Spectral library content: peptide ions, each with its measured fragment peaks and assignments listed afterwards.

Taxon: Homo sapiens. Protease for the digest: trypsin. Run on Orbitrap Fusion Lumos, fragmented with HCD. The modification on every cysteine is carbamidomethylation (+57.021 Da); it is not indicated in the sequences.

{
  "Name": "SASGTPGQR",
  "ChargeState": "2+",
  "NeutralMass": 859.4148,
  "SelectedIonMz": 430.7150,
  "peaks": [[91.057, 7], [98.984, 34], [129.102, 8], [131.081, 67, "a2"], [149.044, 20], [150.044, 4], [159.076, 43, "b2"], [167.055, 13], [168.055, 4], [175.118, 11, "y1"], [178.243, 4], [178.251, 52], [178.259, 4], [198.087, 4], [208.953, 25], [210.950, 14], [218.112, 4, "a3"], [225.042, 4], [228.098, 6, "b3-H2O"], [229.129, 15, "y4(2+)"], [246.108, 13, "b3"], [267.107, 4], [270.648, 7, "y5-H2O(2+)"], [283.139, 5, "internal-PGQ"], [285.119, 4, "b4-H2O"], [299.159, 6, "y6-H2O(2+)"], [300.167, 4], [312.179, 4], [318.922, 12], [320.919, 19], [325.987, 6], [326.047, 4], [341.019, 11], [342.018, 28], [342.675, 30, "y7-H2O(2+)"], [343.016, 19], [343.997, 5], [344.976, 15], [348.629, 4], [351.680, 8, "y7(2+)"], [358.172, 5], [359.028, 34], [360.028, 82], [360.199, 10, "y3"], [361.026, 53], [368.156, 4], [375.199, 5], [386.167, 10, "b5-H2O"], [395.034, 18], [404.176, 6, "b5"], [412.223, 4], [412.704, 8], [413.042, 4], [415.036, 13], [421.709, 41, "parent-H2O(2+)"], [440.225, 17, "y4-NH3"], [457.252, 100, "y4"], [558.300, 13, "y5"], [575.315, 7], [615.321, 29, "y6"], [658.319, 4], [684.345, 12, "y7-H2O"], [702.352, 93, "y7"], [806.999, 4]]
}
Confidence in the match: confident